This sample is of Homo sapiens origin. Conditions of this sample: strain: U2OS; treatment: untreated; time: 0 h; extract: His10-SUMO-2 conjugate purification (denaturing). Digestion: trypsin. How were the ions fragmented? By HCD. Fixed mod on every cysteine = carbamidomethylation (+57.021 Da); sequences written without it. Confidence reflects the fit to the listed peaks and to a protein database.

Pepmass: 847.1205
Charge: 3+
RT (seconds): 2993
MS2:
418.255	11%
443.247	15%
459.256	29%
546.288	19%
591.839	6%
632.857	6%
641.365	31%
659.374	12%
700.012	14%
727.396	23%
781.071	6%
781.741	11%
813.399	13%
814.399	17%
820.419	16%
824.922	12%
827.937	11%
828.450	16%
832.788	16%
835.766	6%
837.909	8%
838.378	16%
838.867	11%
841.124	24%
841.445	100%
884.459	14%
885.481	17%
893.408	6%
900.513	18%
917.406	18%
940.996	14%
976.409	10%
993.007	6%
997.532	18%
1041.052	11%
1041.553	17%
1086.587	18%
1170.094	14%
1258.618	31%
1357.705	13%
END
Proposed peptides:
  (+43.01)-RKPSASSKPSLVGDGEGAILSPSQK (fairly confident)
Mods: carbamylation on the N-terminus | Chemical formula: C107H183N33O38 | Explained intensity: 69% | Cleavages seen: 9 of 24
Marked peaks:
- y4, 459.256
- y5, 546.288
- y6, 659.374
- y9, 900.513
- y11, 1086.587
- y13, 1258.618
- y14, 1357.705
- y17 2+, 827.937
- b8, 885.481
- b8 2+, 443.247
- b11 2+, 591.839
- b12 2+, 641.365
- b14 2+, 727.396
- b16 2+, 820.419
- b18 2+, 884.459
- b19 2+, 940.996
- b20 2+, 997.532
- b21 2+, 1041.052
- b12-NH3 2+, 632.857
- precursor-H2O 3+, 841.124
- precursor-NH3 3+, 841.445
- b21 2+ isotope, 1041.553